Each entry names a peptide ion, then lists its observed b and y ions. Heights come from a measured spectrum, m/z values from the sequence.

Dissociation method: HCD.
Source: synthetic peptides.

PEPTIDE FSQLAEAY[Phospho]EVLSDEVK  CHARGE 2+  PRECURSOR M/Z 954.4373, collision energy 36
m/z=147.113, rel_int=27, id=y1; m/z=235.108, rel_int=19, id=b2
m/z=246.181, rel_int=36, id=y2; m/z=363.166, rel_int=53, id=b3
m/z=375.224, rel_int=27, id=y3; m/z=476.250, rel_int=9, id=b4
m/z=490.251, rel_int=31, id=y4; m/z=577.283, rel_int=100, id=y5
m/z=690.367, rel_int=82, id=y6; m/z=789.435, rel_int=35, id=y7
m/z=918.478, rel_int=24, id=y8; m/z=1161.508, rel_int=29, id=y9
m/z=1232.545, rel_int=36, id=y10; m/z=1361.587, rel_int=6, id=y11
m/z=1432.624, rel_int=41, id=y12; m/z=1545.708, rel_int=7, id=y13

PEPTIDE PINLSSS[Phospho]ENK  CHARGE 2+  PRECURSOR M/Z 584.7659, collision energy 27
m/z=147.113, rel_int=46, id=y1; m/z=211.144, rel_int=83, id=b2
m/z=261.156, rel_int=16, id=y2; m/z=325.187, rel_int=58, id=b3
m/z=438.271, rel_int=43, id=b4; m/z=844.345, rel_int=23, id=y7
m/z=958.388, rel_int=100, id=y8; m/z=1071.472, rel_int=23, id=y9

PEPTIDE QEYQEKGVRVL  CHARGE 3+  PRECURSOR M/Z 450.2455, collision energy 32
m/z=132.102, rel_int=9, id=y1; m/z=231.170, rel_int=2, id=y2
m/z=258.108, rel_int=6, id=b2; m/z=336.232, rel_int=11, id=y6 2+
m/z=387.271, rel_int=13, id=y3; m/z=400.753, rel_int=5, id=y7 2+
m/z=421.172, rel_int=7, id=b3; m/z=464.782, rel_int=11, id=y8 2+
m/z=486.340, rel_int=10, id=y4; m/z=543.361, rel_int=100, id=y5
m/z=546.314, rel_int=40, id=y9 2+; m/z=610.835, rel_int=7, id=y10 2+
m/z=671.456, rel_int=22, id=y6; m/z=800.499, rel_int=16, id=y7
m/z=928.557, rel_int=2, id=y8

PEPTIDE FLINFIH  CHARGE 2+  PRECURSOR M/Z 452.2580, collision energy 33
m/z=156.077, rel_int=100, id=y1; m/z=261.160, rel_int=29, id=b2
m/z=269.161, rel_int=34, id=y2; m/z=416.229, rel_int=15, id=y3
m/z=488.287, rel_int=13, id=b4; m/z=530.272, rel_int=27, id=y4
m/z=643.356, rel_int=36, id=y5; m/z=756.440, rel_int=8, id=y6

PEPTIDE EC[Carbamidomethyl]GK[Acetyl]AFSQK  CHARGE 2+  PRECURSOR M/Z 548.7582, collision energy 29
m/z=147.113, rel_int=19, id=y1; m/z=275.171, rel_int=10, id=y2
m/z=290.081, rel_int=11, id=b2; m/z=362.203, rel_int=57, id=y3
m/z=375.711, rel_int=5, id=y6 2+; m/z=404.222, rel_int=5, id=y7 2+
m/z=484.237, rel_int=17, id=y8 2+; m/z=509.272, rel_int=50, id=y4
m/z=517.208, rel_int=1, id=b4; m/z=580.309, rel_int=100, id=y5
m/z=588.245, rel_int=1, id=b5; m/z=750.414, rel_int=13, id=y6
m/z=807.436, rel_int=91, id=y7; m/z=967.467, rel_int=5, id=y8

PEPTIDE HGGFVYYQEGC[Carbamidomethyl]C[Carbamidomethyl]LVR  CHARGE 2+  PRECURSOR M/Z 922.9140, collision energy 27
m/z=175.119, rel_int=23, id=y1; m/z=195.088, rel_int=72, id=b2
m/z=252.109, rel_int=12, id=b3; m/z=274.187, rel_int=4, id=y2
m/z=399.178, rel_int=47, id=b4; m/z=498.246, rel_int=76, id=b5
m/z=547.302, rel_int=4, id=y4; m/z=661.309, rel_int=42, id=b6
m/z=764.354, rel_int=37, id=y6; m/z=824.373, rel_int=28, id=b7
m/z=825.874, rel_int=4, id=y13 2+; m/z=854.385, rel_int=5, id=y14 2+
m/z=893.397, rel_int=38, id=y7; m/z=952.431, rel_int=21, id=b8
m/z=1021.455, rel_int=44, id=y8; m/z=1081.474, rel_int=21, id=b9
m/z=1184.519, rel_int=79, id=y9; m/z=1298.526, rel_int=3, id=b11
m/z=1347.582, rel_int=100, id=y10; m/z=1446.650, rel_int=39, id=y11
m/z=1593.719, rel_int=5, id=y12; m/z=1650.740, rel_int=46, id=y13
m/z=1670.709, rel_int=5, id=b14; m/z=1707.762, rel_int=25, id=y14

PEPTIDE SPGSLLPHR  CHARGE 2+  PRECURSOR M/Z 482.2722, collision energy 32
m/z=175.119, rel_int=46, id=y1; m/z=185.092, rel_int=20, id=b2
m/z=242.114, rel_int=21, id=b3; m/z=312.178, rel_int=2, id=y2
m/z=329.146, rel_int=8, id=b4; m/z=390.230, rel_int=7, id=y7 2+
m/z=395.216, rel_int=18, id=b8 2+; m/z=409.231, rel_int=91, id=y3
m/z=438.756, rel_int=40, id=y8 2+; m/z=442.230, rel_int=6, id=b5
m/z=522.315, rel_int=41, id=y4; m/z=555.314, rel_int=4, id=b6
m/z=635.399, rel_int=27, id=y5; m/z=722.431, rel_int=29, id=y6
m/z=779.452, rel_int=100, id=y7; m/z=876.505, rel_int=3, id=y8

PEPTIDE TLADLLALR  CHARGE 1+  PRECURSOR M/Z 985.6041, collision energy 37
m/z=175.119, rel_int=49, id=y1; m/z=215.139, rel_int=33, id=b2
m/z=286.176, rel_int=9, id=b3; m/z=288.203, rel_int=8, id=y2
m/z=359.240, rel_int=8, id=y3; m/z=401.203, rel_int=55, id=b4
m/z=472.324, rel_int=7, id=y4; m/z=514.287, rel_int=22, id=b5
m/z=585.408, rel_int=100, id=y5; m/z=627.371, rel_int=7, id=b6
m/z=698.408, rel_int=4, id=b7; m/z=700.435, rel_int=5, id=y6
m/z=771.472, rel_int=2, id=y7; m/z=884.556, rel_int=2, id=y8

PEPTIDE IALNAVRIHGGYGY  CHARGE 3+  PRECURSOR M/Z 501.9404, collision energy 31
m/z=182.081, rel_int=94, id=y1; m/z=185.128, rel_int=43, id=b2
m/z=239.103, rel_int=24, id=y2; m/z=298.213, rel_int=2, id=b3
m/z=402.166, rel_int=8, id=y3; m/z=412.255, rel_int=1, id=b4
m/z=459.187, rel_int=2, id=y4; m/z=494.806, rel_int=3, id=b9 2+
m/z=516.209, rel_int=8, id=y5; m/z=523.317, rel_int=3, id=b10 2+
m/z=546.783, rel_int=7, id=y10 2+; m/z=551.828, rel_int=12, id=b11 2+
m/z=603.804, rel_int=31, id=y11 2+; m/z=633.359, rel_int=6, id=b12 2+
m/z=653.268, rel_int=10, id=y6; m/z=660.346, rel_int=77, id=y12 2+
m/z=661.870, rel_int=14, id=b13 2+; m/z=695.865, rel_int=100, id=y13 2+
m/z=738.462, rel_int=7, id=b7; m/z=766.352, rel_int=2, id=y7
m/z=851.546, rel_int=2, id=b8; m/z=922.453, rel_int=8, id=y8
m/z=1021.521, rel_int=6, id=y9; m/z=1092.558, rel_int=7, id=y10
m/z=1206.601, rel_int=7, id=y11

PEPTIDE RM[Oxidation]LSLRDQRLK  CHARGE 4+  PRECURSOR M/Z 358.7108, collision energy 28
m/z=147.113, rel_int=28, id=y1; m/z=152.576, rel_int=4, id=b2 2+
m/z=252.634, rel_int=2, id=b4 2+; m/z=260.197, rel_int=9, id=y2
m/z=272.682, rel_int=100, id=y4 2+; m/z=304.144, rel_int=38, id=b2
m/z=339.205, rel_int=6, id=y8 3+; m/z=376.900, rel_int=4, id=y9 3+
m/z=387.226, rel_int=6, id=b6 2+; m/z=391.549, rel_int=15, id=b9 3+
m/z=408.246, rel_int=13, id=y6 2+; m/z=417.228, rel_int=9, id=b3
m/z=429.243, rel_int=57, id=b10 3+; m/z=444.740, rel_int=92, id=b7 2+
m/z=504.260, rel_int=4, id=b4; m/z=508.304, rel_int=91, id=y8 2+
m/z=544.357, rel_int=13, id=y4; m/z=564.846, rel_int=21, id=y9 2+
m/z=659.383, rel_int=2, id=y5

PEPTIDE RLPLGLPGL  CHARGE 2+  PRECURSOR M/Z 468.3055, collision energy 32
m/z=132.102, rel_int=3, id=y1; m/z=189.123, rel_int=4, id=y2
m/z=270.192, rel_int=3, id=b2; m/z=286.176, rel_int=96, id=y3
m/z=480.329, rel_int=3, id=b4; m/z=537.351, rel_int=37, id=b5
m/z=650.435, rel_int=100, id=b6; m/z=804.509, rel_int=10, id=b8

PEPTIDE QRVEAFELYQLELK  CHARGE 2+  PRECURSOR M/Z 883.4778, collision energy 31
m/z=147.113, rel_int=48, id=y1; m/z=260.197, rel_int=85, id=y2
m/z=285.167, rel_int=11, id=b2; m/z=389.239, rel_int=31, id=y3
m/z=430.717, rel_int=16, id=b7 2+; m/z=487.259, rel_int=37, id=b8 2+
m/z=502.324, rel_int=38, id=y4; m/z=513.278, rel_int=22, id=b4
m/z=568.790, rel_int=36, id=b9 2+; m/z=584.315, rel_int=7, id=b5
m/z=630.382, rel_int=22, id=y5; m/z=632.820, rel_int=70, id=b10 2+
m/z=689.362, rel_int=33, id=b11 2+; m/z=731.383, rel_int=19, id=b6
m/z=753.883, rel_int=30, id=b12 2+; m/z=793.445, rel_int=18, id=y6
m/z=810.425, rel_int=7, id=b13 2+; m/z=860.426, rel_int=68, id=b7
m/z=906.529, rel_int=17, id=y7; m/z=973.510, rel_int=100, id=b8
m/z=1035.572, rel_int=4, id=y8; m/z=1136.573, rel_int=65, id=b9
m/z=1182.641, rel_int=10, id=y9; m/z=1253.678, rel_int=10, id=y10
m/z=1264.632, rel_int=63, id=b10; m/z=1377.716, rel_int=29, id=b11
m/z=1382.720, rel_int=4, id=y11; m/z=1481.789, rel_int=4, id=y12
m/z=1506.759, rel_int=79, id=b12; m/z=1619.843, rel_int=24, id=b13

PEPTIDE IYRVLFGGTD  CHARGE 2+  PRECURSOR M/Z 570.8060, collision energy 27
m/z=134.045, rel_int=31, id=y1; m/z=235.092, rel_int=71, id=y2
m/z=277.155, rel_int=10, id=b2; m/z=292.114, rel_int=16, id=y3
m/z=349.135, rel_int=14, id=y4; m/z=396.742, rel_int=2, id=b6 2+
m/z=425.253, rel_int=3, id=b7 2+; m/z=433.256, rel_int=31, id=b3
m/z=453.763, rel_int=7, id=b8 2+; m/z=496.204, rel_int=43, id=y5
m/z=504.287, rel_int=25, id=b9 2+; m/z=532.324, rel_int=20, id=b4
m/z=609.288, rel_int=5, id=y6; m/z=645.408, rel_int=98, id=b5
m/z=708.356, rel_int=5, id=y7; m/z=792.477, rel_int=100, id=b6
m/z=849.498, rel_int=52, id=b7; m/z=864.457, rel_int=28, id=y8
m/z=906.520, rel_int=83, id=b8; m/z=1007.567, rel_int=18, id=b9
m/z=1027.521, rel_int=16, id=y9